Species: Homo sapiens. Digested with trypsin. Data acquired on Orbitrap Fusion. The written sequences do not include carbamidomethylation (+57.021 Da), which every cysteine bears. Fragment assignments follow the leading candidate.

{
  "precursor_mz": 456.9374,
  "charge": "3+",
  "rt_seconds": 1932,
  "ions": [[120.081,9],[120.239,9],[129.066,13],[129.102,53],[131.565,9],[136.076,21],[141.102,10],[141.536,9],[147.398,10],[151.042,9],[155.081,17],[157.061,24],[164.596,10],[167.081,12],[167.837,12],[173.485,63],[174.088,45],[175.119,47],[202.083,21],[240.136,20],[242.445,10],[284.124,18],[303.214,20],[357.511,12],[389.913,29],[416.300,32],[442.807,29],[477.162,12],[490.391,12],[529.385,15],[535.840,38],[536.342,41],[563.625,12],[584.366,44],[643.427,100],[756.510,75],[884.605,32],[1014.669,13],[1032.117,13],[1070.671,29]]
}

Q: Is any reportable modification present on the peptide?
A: No reportable modification.

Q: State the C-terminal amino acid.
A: Arginine, i.e. R.

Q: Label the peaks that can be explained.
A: 155.081 is int PG, 174.088 is a2, 175.119 is y1, 202.083 is b2, 284.124 is int PGE, 303.214 is y2, 389.913 is y10+++, 416.300 is y3, 442.807 is y7++, 529.385 is y4, 535.840 is y9++, 536.342 is y9++ isotope, 584.366 is y10++, 643.427 is y5, 756.510 is y6, 884.605 is y7, 1070.671 is y9

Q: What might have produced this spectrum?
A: {"NSPGEKINLLKR": 0.99}